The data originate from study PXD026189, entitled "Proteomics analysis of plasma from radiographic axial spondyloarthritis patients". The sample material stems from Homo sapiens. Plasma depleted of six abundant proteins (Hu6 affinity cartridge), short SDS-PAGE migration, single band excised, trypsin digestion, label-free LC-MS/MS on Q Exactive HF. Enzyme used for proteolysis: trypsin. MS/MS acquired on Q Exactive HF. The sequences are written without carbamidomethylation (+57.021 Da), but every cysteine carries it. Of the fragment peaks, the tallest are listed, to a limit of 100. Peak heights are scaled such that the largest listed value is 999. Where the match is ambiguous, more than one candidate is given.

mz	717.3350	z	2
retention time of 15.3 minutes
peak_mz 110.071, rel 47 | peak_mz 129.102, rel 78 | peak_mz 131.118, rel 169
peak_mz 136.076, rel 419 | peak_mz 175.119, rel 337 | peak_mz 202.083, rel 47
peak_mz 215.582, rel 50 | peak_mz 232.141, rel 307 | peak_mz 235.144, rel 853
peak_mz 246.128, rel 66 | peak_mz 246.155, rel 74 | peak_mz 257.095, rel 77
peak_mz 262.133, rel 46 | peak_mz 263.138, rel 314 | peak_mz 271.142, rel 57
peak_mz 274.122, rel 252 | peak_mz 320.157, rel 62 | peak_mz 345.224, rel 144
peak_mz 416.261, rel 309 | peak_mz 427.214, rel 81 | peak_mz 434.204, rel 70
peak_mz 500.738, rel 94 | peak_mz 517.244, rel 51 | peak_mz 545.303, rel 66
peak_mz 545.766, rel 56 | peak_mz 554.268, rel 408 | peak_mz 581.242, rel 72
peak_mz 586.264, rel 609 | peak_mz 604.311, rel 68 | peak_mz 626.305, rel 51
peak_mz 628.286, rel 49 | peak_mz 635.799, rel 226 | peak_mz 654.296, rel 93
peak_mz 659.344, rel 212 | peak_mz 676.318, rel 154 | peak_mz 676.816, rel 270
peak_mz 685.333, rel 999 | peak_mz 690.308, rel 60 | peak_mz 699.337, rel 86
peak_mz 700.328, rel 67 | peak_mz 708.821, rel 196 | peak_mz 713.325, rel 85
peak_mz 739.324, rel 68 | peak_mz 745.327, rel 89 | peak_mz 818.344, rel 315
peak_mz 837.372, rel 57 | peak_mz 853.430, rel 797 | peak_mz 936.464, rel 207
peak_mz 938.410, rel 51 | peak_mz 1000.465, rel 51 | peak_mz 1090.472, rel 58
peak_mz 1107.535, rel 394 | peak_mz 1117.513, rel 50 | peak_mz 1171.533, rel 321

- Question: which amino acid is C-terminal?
  Arginine [R].

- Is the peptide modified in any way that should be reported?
  Yes, this peptide carries oxidation on M5.

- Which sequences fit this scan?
  YVGNM[Oxidation]HGNEALGR
Probability correct: 0.99

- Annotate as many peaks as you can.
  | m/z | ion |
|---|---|
| 175.119 | y1 |
| 232.141 | y2 |
| 345.224 | y3 |
| 416.261 | y4 |
| 545.303 | y5 |
| 659.344 | y6 |
| 853.430 | y8 |
| 427.214 | y8++ |
| 1000.465 | y9 |
| 500.738 | y9++ |
| 1171.533 | y11 |
| 586.264 | y11++ |
| 635.799 | y12++ |
| 263.138 | b2 |
| 320.157 | b3 |
| 434.204 | b4 |
| 581.242 | b5 |
| 699.337 | y7-NH3 |
| 936.464 | y9-CH4SO |
| 1107.535 | y11-CH4SO |
| 554.268 | y11-CH4SO++ |
| 654.296 | b6-CH4SO |
| 235.144 | a2 |
| 685.333 | prec-CH4SO++ |
| 708.821 | prec-NH3++ |
| 271.142 | int(VGN) |
| 110.071 | Imm-H |
| 136.076 | Imm-Y |

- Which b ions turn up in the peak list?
  b2, b3, b4 and b5.

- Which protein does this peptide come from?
  Carboxypeptidase N catalytic chain (CPN1, P15169), residues 81 to 93.

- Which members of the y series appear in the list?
  y1, y2, y3, y4, y5, y6, y8, y9, y11 and y12.

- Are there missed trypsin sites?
  No missed cleavages.